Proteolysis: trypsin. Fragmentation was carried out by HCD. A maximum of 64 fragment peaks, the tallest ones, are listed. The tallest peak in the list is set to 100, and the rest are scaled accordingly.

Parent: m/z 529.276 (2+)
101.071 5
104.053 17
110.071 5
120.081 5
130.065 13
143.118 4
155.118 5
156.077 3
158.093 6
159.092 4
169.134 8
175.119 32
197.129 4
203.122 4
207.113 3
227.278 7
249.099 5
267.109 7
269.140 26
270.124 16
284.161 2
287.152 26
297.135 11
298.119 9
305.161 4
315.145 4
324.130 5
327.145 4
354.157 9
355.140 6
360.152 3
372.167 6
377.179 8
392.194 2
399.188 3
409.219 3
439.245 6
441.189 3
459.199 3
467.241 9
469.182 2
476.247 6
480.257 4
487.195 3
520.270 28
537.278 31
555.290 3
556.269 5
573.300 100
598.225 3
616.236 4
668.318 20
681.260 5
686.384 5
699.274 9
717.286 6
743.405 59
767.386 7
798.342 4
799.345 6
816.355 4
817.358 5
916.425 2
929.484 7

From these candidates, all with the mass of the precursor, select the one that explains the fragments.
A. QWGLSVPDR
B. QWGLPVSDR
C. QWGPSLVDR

B; QWGLPVSDR.

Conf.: 99%
Fragment ions: 101.071: a1, 158.093: y1-NH3, 159.092: imm W, 169.134: int. PV-CO, 175.119: y1, 197.129: int. PV, 284.161: int. PVS, 287.152: y5++, 297.135: b2-H2O, 298.119: b2-NH3, 315.145: b2, 354.157: b3-H2O, 355.140: b3-NH3, 360.152: y3-NH3, 372.167: b3, 377.179: y3, 399.188: int. PVSD, 467.241: b4-H2O, 476.247: y4, 520.270: parent-H2O++, 555.290: y5-H2O, 556.269: y5-NH3, 573.300: y5, 686.384: y6, 743.405: y7, 929.484: y8
Probable co-eluting peptide: EHGYETVVMGASFR, 3+, precursor 528.25. Ions: 267.109: b2, 324.130: b3, 409.219: y3, 480.257: y4, 487.195: b4, 537.278: y5, 616.236: b5, 668.318: y6, 717.286: b6, 767.386: y7, 816.355: b7